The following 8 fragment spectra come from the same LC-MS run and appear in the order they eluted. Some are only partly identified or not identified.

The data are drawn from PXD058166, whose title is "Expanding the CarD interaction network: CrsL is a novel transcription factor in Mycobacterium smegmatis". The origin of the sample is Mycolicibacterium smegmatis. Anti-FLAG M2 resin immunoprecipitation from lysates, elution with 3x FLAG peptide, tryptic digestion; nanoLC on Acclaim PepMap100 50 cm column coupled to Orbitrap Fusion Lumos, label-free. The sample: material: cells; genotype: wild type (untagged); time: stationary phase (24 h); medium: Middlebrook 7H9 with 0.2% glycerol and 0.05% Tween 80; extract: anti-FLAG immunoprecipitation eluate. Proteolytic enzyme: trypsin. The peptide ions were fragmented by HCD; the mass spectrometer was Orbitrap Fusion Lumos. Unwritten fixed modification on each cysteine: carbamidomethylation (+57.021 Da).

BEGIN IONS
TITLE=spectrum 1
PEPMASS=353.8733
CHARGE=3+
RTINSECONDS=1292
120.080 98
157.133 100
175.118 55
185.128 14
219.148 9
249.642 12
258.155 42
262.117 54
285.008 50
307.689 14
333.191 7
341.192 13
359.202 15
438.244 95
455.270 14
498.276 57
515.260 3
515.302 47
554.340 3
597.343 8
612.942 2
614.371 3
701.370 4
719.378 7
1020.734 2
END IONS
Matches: {"ALGGFVPSRR": "highly likely"}
Bond coverage: 4 of 9
From protein: Pyruvate dehydrogenase E1 component (aceE, A0R0B0)
Peaks accounted for:
* 120.080 = immonium F
* 157.133 = a2+
* 175.118 = y1+
* 185.128 = b2+
* 249.642 = y4-NH3++
* 258.155 = y4++
* 262.117 = internal GGF
* 307.689 = y5++
* 341.192 = internal PSR
* 438.244 = y8++
* 498.276 = y4-NH3+
* 515.302 = y4+
* 597.343 = y5-NH3+
* 614.371 = y5+

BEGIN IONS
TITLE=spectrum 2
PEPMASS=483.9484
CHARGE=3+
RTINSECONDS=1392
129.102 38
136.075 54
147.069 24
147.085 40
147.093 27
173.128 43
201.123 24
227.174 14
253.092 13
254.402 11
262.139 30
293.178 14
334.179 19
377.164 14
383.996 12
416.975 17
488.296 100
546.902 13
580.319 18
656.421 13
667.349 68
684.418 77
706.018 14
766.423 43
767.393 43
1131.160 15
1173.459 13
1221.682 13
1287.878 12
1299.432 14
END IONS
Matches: {"RLFAPVVSNYKR": "highly likely"}
Bond coverage: 5 of 11
From protein: ABC transporter domain protein (MSMEI_3568, I7GA58)
Peaks accounted for:
* 136.075 = immonium Y
* 293.178 = b5++
* 334.179 = y5++
* 488.296 = b4+
* 580.319 = y4+
* 656.421 = a6+
* 667.349 = y5+
* 684.418 = b6+
* 766.423 = y6+

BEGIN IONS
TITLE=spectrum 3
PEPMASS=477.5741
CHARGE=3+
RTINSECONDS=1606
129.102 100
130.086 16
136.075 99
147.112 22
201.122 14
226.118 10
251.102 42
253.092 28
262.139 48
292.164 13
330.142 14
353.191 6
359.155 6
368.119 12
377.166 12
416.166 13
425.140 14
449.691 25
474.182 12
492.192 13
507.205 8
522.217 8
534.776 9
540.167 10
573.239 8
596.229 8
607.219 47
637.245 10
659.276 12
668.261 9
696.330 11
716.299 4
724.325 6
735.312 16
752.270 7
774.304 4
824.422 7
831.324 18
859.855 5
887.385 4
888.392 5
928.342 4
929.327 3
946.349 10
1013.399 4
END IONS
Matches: {"NTFPFKGYTGGGGK": "highly likely"}
Bond coverage: 4 of 13
Peaks accounted for:
* 129.102 = y1-H2O+
* 130.086 = y1-NH3+
* 136.075 = immonium Y
* 147.112 = y1+
* 534.776 = y11++
* 696.330 = y8+
* 824.422 = y9+

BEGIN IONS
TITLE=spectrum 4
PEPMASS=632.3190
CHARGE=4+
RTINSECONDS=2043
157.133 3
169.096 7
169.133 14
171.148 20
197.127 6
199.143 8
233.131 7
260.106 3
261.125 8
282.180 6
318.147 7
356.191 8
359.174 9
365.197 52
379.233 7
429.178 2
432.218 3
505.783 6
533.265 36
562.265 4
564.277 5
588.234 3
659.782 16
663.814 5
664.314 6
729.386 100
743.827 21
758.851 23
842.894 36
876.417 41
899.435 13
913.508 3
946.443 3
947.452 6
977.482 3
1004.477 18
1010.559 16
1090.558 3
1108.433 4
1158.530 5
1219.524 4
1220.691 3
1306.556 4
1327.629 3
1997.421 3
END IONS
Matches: {"VVCPDHPGYGHSPLPALPVTQER": "highly likely"}
Bond coverage: 10 of 22
From protein: Alpha/beta hydrolase fold protein (bphD, I7FBN9)
Peaks accounted for:
* 169.096 = internal PA
* 169.133 = internal PV-CO
* 171.148 = a2+
* 197.127 = internal PV
* 199.143 = b2+
* 260.106 = internal VC
* 282.180 = internal LPA
* 356.191 = y6-H2O++
* 359.174 = b3+
* 365.197 = y6++
* 379.233 = internal PLPA
* 432.218 = y3+
* 505.783 = y9++
* 533.265 = y4+
* 562.265 = b16+++
* 729.386 = y6+
* 758.851 = b14++
* 842.894 = b16++
* 899.435 = b17++
* 913.508 = y8+
* 1010.559 = y9+
* 1219.524 = b11+
* 1220.691 = y11+
* 1306.556 = b12+
Apparently also in the isolation window: M(ox)LGAPGEDGVFR (2+, m/z 632.80): b2+ 261.125, b3+ 318.147, y8+ 876.417, y9+ 947.452, y10+ 1004.477

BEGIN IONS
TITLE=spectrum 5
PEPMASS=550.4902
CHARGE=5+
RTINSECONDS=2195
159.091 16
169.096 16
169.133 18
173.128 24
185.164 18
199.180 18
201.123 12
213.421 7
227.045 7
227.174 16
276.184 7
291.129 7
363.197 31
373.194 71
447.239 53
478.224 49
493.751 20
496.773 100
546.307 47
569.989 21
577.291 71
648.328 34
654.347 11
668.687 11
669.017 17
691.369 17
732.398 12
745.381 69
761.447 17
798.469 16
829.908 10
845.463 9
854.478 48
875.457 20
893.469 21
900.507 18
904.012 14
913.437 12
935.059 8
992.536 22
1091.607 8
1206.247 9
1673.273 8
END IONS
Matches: {"HGARPAGVFVVTDGKPVWEPAVDSTR": "highly likely"}
Bond coverage: 9 of 25
From protein: Uncharacterized protein (MSMEI_3460, I7FMK1)
Peaks accounted for:
* 159.091 = immonium W
* 169.096 = internal PA
* 173.128 = internal VT-CO
* 201.123 = internal VT
* 363.197 = y3+
* 373.194 = y7++
* 447.239 = b9++
* 478.224 = y4+
* 496.773 = b10++
* 546.307 = b11++
* 577.291 = y5+
* 648.328 = y6+
* 654.347 = b13++
* 668.687 = b19+++
* 669.017 = b19+++ 13C
* 745.381 = y7+
* 875.457 = b9-H2O+
* 893.469 = b9+
* 992.536 = b10+
* 1091.607 = b11+

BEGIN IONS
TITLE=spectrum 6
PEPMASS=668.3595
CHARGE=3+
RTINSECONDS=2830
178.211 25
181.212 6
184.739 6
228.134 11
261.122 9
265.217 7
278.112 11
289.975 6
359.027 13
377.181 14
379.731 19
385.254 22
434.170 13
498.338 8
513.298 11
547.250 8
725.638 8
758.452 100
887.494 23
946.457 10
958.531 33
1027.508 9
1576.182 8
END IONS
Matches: {"VQTAITM(ox)GQVAEPYIPLR": "highly likely"}
Bond coverage: 8 of 17
From protein: Uridylate kinase (pyrH, A0QVD9)
Peaks accounted for:
* 228.134 = b2+
* 261.122 = internal PY
* 379.731 = y6++
* 385.254 = y3+
* 434.170 = internal TM(ox)GQ
* 498.338 = y4+
* 513.298 = b5+
* 758.452 = y6+
* 887.494 = y7+
* 946.457 = b9+
* 958.531 = y8+

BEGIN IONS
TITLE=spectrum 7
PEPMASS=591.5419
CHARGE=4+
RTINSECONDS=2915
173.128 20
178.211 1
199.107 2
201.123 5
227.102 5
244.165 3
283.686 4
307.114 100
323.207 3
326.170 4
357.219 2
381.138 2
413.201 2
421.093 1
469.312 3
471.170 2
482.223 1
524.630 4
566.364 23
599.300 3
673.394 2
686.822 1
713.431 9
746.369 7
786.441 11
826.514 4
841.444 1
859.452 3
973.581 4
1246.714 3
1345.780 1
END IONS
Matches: {"GFVTETLGSVADDTPDALDQRR": "about even"}
Peaks accounted for:
* 686.822 = y12++

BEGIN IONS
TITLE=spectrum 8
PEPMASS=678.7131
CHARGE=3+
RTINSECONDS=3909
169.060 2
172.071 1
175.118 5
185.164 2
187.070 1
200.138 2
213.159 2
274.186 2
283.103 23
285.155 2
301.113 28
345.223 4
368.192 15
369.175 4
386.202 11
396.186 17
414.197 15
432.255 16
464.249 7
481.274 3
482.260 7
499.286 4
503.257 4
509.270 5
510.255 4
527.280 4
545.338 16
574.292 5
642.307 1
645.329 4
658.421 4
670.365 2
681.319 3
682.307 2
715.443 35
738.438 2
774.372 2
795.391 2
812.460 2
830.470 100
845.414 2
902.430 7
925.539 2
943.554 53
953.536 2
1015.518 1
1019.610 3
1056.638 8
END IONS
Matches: {"LVLDSPLPLAIGAEAAAEQR": "highly likely"}
Bond coverage: 10 of 19
Peaks accounted for:
* 175.118 = y1+
* 185.164 = a2+
* 213.159 = b2+
* 503.257 = y4+
* 574.292 = y5+
* 645.329 = y6+
* 738.438 = b7+
* 774.372 = y7+
* 845.414 = y8+
* 902.430 = y9+
* 1015.518 = y10+
* 1019.610 = b10+
Apparently also in the isolation window: EGNLIDGLISAVR (2+, m/z 678.88): b2+ 187.070, y2+ 274.186, b3+ 301.113, y3+ 345.223, b4+ 414.197, y4+ 432.255, b5+ 527.280, y5+ 545.338, b6+ 642.307, y6+ 658.421, y7+ 715.443, y8+ 830.470, y9+ 943.554, y10+ 1056.638